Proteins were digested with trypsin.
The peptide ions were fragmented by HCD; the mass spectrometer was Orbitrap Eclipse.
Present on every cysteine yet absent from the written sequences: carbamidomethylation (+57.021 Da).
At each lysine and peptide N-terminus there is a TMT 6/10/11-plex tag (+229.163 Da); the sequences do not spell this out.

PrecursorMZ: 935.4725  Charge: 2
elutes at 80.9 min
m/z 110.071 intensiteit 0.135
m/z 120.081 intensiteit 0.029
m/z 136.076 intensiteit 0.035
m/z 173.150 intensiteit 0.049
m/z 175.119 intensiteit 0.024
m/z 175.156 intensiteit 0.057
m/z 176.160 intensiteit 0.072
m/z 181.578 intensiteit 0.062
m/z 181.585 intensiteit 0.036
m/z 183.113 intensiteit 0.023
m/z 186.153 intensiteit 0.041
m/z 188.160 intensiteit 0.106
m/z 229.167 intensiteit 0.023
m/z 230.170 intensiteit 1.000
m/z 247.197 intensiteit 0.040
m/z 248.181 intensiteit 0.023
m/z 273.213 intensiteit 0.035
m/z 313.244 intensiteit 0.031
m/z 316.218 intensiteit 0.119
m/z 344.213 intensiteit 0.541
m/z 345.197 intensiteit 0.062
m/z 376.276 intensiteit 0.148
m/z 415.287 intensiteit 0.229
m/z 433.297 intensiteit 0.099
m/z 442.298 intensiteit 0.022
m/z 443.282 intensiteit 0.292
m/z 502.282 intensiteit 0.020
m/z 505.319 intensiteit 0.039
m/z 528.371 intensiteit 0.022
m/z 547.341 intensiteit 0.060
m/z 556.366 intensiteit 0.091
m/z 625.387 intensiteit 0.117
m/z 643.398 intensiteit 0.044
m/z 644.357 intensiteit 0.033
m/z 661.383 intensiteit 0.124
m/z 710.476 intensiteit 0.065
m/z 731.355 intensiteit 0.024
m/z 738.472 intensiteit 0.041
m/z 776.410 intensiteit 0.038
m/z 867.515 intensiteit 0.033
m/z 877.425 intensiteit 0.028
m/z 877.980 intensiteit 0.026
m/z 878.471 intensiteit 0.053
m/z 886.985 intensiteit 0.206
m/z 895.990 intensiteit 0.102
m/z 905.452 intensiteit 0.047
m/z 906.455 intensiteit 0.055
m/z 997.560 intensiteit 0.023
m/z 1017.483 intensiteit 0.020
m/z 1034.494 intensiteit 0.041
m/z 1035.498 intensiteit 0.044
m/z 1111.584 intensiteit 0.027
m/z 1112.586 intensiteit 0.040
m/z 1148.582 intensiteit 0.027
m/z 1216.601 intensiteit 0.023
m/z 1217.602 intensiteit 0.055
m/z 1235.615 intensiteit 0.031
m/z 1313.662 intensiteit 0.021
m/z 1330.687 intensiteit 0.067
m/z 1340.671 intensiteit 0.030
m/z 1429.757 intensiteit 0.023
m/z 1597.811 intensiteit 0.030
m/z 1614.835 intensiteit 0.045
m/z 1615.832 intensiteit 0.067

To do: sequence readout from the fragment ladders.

From precursor m/z 935.4725 and charge 2+, the neutral mass comes to 1868.930 Da.

y series, C-terminal residue first, counted from water plus a proton (19.018):
y1 376.276: +357.258 = K(+229.16)
y2 433.297: +57.021 = G
y3 547.341: +114.044 = N
y4 661.383: +114.042 = N
y5 776.410: +115.027 = D
y6 905.452: +129.042 = E
y7 1034.494: +129.042 = E
From: last y ion; to: whole peptide (MH+); difference: 835.44 = an unresolved gap

Beginning at a proton (1.007), read the b ions from the N-terminus:
b1 344.213: +343.206 = N with the terminal +229.16
b2 443.282: +99.069 = V
b3 556.366: +113.084 = L/I

The complement of y 1034.494 lies 280.09 from b 556.366: an unresolved gap

Partial sequence: NVL(280.09 Da)EEDNNGK. Leu and Ile weigh the same, so both are written L.

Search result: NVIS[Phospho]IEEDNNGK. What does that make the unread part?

S[Phospho]I weighs 280.082, for the gap of 280.09.
Its calculated mass is 1868.929 Da, and the precursor gives 1868.930.

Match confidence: 99%
Labelled peaks:
376.28 y1
433.30 y2
547.34 y3
661.38 y4
776.41 y5
905.45 y6
1034.49 y7
344.21 b1
443.28 b2
556.37 b3
644.36 y4-NH3
1216.60 y9-H3PO4
625.39 b4-H3PO4
738.47 b5-H3PO4
867.52 b6-H3PO4
1111.58 b8-H3PO4
316.22 a1
415.29 a2
528.37 a3
230.17 cleaved tag
1035.50 y7 isotope